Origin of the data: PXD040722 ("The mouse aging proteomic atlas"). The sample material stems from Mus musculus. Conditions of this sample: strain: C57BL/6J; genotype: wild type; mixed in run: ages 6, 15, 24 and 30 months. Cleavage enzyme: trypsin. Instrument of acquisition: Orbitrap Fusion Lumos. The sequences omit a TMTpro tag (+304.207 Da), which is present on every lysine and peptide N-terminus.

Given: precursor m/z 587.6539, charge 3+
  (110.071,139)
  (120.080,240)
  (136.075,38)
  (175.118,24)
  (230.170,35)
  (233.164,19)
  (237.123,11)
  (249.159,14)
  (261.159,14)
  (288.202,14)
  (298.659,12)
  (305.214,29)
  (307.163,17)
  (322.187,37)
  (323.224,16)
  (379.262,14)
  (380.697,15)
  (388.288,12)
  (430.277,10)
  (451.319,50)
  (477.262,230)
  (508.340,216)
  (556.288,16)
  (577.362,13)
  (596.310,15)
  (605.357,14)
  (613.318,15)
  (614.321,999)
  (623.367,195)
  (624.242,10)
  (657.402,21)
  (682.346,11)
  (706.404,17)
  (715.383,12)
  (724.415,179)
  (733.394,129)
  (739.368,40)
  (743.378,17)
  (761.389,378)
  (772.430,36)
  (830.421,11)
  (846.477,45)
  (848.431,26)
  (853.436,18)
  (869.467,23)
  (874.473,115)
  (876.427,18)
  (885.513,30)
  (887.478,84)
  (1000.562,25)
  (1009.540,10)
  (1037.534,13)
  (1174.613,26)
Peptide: GDHFLYTN(+0.98)GK
Probability: 0.99
Next best: -
Modified residues: deamidation on N8 | Elemental formula: C68[13C]14H123N15[15N]4O23 | Calculated mass: 1759.9390 Da | Mass error: +0.5 ppm | Bonds covered: 8 of 9 | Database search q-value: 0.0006 | Species: Mus musculus | Observed mass: 1759.940 Da
Peak identities:
y1: 451.319
y2: 508.340
y3: 623.367
y4: 724.415
y5: 887.478
y6: 1000.562
b2: 477.262
b3: 614.321
b4: 761.389
b5: 874.473
b6: 1037.534
y3-18: 605.357
y4-18: 706.404
y5-18: 869.467
b3-18: 596.310
b3-18^2: 298.659
b4-18: 743.378
a4: 733.394
a5: 846.477
a6: 1009.540
int(FL-28): 233.164
int(FL): 261.159
immonium H: 110.071
immonium F: 120.080
immonium Y: 136.075
cleaved tag: 305.214